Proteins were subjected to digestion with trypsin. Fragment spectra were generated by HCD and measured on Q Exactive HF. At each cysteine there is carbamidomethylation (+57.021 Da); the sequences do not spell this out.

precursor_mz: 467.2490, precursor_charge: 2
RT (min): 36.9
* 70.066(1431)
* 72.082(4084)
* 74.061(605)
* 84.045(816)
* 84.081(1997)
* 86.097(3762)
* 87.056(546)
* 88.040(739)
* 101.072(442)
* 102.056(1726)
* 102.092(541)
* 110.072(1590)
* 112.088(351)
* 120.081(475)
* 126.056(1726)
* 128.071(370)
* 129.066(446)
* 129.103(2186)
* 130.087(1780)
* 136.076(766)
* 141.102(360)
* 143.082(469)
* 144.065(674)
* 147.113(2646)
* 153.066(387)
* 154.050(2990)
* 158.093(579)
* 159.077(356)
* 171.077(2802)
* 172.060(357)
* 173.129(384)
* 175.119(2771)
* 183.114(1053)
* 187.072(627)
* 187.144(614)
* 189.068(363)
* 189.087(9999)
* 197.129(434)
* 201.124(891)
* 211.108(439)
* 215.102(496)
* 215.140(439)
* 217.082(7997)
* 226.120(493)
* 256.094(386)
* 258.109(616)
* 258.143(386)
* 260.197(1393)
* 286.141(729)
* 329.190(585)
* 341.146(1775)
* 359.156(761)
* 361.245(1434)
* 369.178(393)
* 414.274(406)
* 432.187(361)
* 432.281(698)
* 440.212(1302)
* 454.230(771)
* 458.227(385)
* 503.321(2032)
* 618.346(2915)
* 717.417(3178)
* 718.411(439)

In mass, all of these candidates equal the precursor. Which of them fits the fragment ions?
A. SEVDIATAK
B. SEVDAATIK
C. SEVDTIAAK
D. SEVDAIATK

It is B, SEVDAATIK. Compare the matched b and y ions: 5 for A, 8 for B, 5 for C and 6 for D.

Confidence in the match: high
Fragment ions:
- imm. V, 72.082
- imm. T, 74.061
- imm. E-H2O, 84.045
- imm. K-NH3, 84.081
- imm. L/I, 86.097
- imm. D, 88.040
- imm. E, 102.056
- y1-H2O, 129.103
- y1-NH3, 130.087
- int. AA, 143.082
- y1, 147.113
- int. DA-CO, 159.077
- int. DA, 187.072
- int. TI-CO, 187.144
- a2, 189.087
- int. TI-H2O, 197.129
- int. VD, 215.102
- int. TI, 215.140
- b2, 217.082
- int. DAA, 258.109
- y2, 260.197
- int. VDA, 286.141
- int. DAAT, 359.156
- y3, 361.245
- y4-H2O, 414.274
- y4, 432.281
- y5, 503.321
- y6, 618.346
- y7, 717.417